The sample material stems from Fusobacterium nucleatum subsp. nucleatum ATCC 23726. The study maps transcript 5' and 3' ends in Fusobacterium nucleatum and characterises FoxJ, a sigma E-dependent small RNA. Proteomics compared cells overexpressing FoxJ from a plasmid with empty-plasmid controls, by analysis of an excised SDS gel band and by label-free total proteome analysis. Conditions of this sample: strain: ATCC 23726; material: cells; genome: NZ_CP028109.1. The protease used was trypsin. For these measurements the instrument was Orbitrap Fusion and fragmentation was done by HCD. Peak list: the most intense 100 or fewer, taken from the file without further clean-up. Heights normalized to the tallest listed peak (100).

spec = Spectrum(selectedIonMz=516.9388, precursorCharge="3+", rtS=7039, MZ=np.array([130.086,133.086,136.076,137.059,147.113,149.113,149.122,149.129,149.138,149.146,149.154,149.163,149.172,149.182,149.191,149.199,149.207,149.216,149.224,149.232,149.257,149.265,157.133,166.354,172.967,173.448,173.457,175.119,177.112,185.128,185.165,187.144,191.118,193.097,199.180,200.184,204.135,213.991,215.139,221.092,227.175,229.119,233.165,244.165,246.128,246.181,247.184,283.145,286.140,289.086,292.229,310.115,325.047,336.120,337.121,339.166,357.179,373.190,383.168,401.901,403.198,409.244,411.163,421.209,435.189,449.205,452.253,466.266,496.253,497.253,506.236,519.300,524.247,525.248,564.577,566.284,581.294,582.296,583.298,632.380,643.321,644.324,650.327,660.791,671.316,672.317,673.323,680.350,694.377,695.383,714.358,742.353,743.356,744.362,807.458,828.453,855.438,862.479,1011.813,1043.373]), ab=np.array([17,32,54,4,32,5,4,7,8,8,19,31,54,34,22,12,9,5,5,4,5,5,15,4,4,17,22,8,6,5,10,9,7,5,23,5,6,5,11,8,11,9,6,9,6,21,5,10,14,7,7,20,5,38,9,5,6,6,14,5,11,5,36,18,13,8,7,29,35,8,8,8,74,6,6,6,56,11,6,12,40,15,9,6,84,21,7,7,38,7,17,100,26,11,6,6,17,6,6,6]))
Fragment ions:
y1: 147.113
y2: 246.181
y3: 409.244
y4: 466.266
y5: 581.294
y6: 694.377
y7: 807.458
b2: 310.115
b3: 411.163
b4: 524.247
b5: 671.316
b6: 742.353
b7: 855.438
y1-NH3: 130.086
b4-H2O: 506.236
b11-H2O++: 643.321
a3: 383.168
a4: 496.253
a6: 714.358
internal AL-CO: 157.133
internal AL: 185.128
internal TL-CO: 187.144
internal GY-CO: 193.097
internal LI-CO: 199.180
internal TL: 215.139
internal GY: 221.092
internal LI: 227.175
internal ID: 229.119
internal IDG: 286.140
internal DGY: 336.120
internal DGYV: 435.189
internal IDGY: 449.205
imm. Y: 136.076
internal LI-CO iso1: 200.184
y2 iso1: 247.184
internal DGY iso1: 337.121
a4 iso1: 497.253
b4 iso1: 525.248
y5 iso1: 582.296
y5 iso2: 583.298
b5 iso1: 672.317
b5 iso2: 673.323
y6 iso1: 695.383
b6 iso1: 743.356
b6 iso2: 744.362
Potential peptides: {"DH(cam)TLFALIDGYVK": "55%", "(cam)-DHTLFALIDGYVK": "20%", "anything else": "25%"}